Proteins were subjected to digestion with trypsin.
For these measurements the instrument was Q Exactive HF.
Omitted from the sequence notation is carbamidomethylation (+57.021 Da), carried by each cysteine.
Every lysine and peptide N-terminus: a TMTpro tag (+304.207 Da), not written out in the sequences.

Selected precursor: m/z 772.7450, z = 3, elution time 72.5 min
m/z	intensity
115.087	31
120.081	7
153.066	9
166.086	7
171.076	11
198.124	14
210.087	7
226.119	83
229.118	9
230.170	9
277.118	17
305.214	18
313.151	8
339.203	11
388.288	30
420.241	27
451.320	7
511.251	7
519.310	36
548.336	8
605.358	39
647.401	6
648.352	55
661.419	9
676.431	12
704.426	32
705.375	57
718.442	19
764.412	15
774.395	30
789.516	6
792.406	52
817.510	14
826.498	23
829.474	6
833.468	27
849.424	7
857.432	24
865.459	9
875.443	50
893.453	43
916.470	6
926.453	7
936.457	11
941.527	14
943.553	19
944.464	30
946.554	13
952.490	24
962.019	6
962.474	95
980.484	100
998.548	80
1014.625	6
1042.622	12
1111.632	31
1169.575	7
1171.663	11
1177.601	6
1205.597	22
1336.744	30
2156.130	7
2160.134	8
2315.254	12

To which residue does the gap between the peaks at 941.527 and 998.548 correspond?
The match is glycine (G): gap 57.021, residue mass 57.021.

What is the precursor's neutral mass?
2315.213 Da, calculated as (m/z − 1.00728) × 3.

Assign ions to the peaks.
120.08  Imm-F
166.09  y1
198.12  PQ-CO internal
226.12  PQ internal
229.12  VE internal
277.12  y2-H2O
305.21  whole tag
313.15  SPQ internal
339.20  PQI internal
420.24  b1
511.25  PQIGD internal
519.31  b2
548.34  DK internal
605.36  GDK internal
647.40  DKV internal
648.35  b3
661.42  KVE internal
704.43  GDKV internal
705.38  b4
718.44  IGDK internal
764.41  a5
774.40  b5-H2O
792.41  b5
826.50  y4
865.46  a6
875.44  b6-H2O
893.45  b6
941.53  y5
943.55  PQIGDK internal
952.49  a7
962.02  b13++
962.47  b7-H2O
980.48  b7
998.55  y6
1111.63  y7
1177.60  a9
1205.60  b9
1336.74  y9

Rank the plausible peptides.
DVEGSTSPQIGDKVEF - confident

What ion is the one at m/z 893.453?
Ion: b6. m/z: 893.453. Corresponds to the first 6 residues (DVEGST), charge 1+.

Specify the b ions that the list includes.
b1, b2, b3, b4, b5, b6, b7, b9 and b13.